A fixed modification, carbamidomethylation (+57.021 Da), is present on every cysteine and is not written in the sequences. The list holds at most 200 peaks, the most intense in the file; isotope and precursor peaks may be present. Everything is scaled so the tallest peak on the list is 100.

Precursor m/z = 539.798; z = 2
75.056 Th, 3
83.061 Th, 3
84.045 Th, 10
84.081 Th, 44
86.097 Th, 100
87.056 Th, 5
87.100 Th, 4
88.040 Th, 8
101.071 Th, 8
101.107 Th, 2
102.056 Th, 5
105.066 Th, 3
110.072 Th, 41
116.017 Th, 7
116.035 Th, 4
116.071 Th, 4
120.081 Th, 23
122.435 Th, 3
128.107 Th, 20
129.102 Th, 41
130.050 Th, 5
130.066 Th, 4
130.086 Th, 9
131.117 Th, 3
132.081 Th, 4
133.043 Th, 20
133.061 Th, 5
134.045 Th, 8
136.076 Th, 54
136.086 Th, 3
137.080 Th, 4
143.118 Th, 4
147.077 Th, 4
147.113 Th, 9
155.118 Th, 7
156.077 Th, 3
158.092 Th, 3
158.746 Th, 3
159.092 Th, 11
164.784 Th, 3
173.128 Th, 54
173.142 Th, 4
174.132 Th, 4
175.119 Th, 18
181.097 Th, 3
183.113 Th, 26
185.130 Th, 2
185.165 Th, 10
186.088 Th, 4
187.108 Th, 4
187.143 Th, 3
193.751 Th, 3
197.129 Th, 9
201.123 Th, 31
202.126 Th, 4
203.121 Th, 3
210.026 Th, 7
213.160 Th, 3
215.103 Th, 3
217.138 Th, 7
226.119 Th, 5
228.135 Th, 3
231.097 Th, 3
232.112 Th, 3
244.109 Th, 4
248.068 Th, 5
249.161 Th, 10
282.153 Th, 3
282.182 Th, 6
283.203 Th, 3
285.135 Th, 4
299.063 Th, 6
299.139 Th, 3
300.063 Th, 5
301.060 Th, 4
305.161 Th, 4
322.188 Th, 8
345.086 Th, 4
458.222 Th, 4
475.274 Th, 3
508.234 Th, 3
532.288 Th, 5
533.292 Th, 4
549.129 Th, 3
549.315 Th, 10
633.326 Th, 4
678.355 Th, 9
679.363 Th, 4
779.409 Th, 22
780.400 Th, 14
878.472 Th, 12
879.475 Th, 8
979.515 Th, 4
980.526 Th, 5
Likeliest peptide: VTVTEQVFR (prob. 99%)
Mods: none
Theoretical neutral mass: 1077.5819 Da
Cleavages seen: 7 of 8
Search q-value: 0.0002
Organism: Elysia crispata
Precursor neutral mass: 1077.581 Da
Stretches of unproven order: Q6-V7
What each peak is:
84.05  imm E-H2O
101.07  imm Q
102.06  imm E
120.08  imm F
158.09  y1-NH3+
173.13  a2+
174.13  a2+ 13C
175.12  y1+
183.11  b2-H2O+
201.12  b2+
202.13  b2+ 13C
282.18  b3-H2O+
305.16  y2-NH3+
322.19  y2+
458.22  int(VTEQ)
532.29  y4-NH3+
549.32  y4+
678.36  y5+
679.36  y5+ 13C
779.41  y6+
878.47  y7+
879.48  y7+ 13C
979.52  y8+
980.53  y8+ 13C

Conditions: Sampled organism(s): Elysia crispata. Sample details: material: mucus; time: adult. Proteolysis: trypsin. Fragmentation by HCD; spectra measured on Q Exactive.